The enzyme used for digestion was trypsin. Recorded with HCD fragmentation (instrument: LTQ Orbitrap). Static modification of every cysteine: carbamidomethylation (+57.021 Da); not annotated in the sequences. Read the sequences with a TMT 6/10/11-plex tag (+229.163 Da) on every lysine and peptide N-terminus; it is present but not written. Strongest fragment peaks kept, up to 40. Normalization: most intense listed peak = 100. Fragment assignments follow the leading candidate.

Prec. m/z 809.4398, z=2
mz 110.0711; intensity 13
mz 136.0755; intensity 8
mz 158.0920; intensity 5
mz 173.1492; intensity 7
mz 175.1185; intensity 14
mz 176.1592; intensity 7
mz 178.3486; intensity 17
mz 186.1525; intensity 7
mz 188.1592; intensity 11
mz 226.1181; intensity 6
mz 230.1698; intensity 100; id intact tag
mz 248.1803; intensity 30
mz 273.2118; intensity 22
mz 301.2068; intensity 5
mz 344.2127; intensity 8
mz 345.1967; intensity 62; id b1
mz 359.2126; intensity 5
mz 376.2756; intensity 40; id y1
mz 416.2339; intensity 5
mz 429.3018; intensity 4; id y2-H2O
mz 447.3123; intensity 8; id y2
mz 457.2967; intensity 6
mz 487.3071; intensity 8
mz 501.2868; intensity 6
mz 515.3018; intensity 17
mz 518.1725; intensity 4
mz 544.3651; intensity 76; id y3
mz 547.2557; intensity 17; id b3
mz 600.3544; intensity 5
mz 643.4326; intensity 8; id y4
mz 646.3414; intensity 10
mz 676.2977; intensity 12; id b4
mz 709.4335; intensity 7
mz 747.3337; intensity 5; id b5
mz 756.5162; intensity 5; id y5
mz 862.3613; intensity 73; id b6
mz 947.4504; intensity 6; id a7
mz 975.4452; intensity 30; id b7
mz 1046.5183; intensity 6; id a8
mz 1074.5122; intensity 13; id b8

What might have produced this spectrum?
#1 N[+0.9840]SDEADLVPAK	98%

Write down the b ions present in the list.
b1, b3, b4, b5, b6, b7 and b8.

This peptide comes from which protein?
Chromobox protein homolog 1 (CBX1, P83916, Homo sapiens), residues 140 to 150.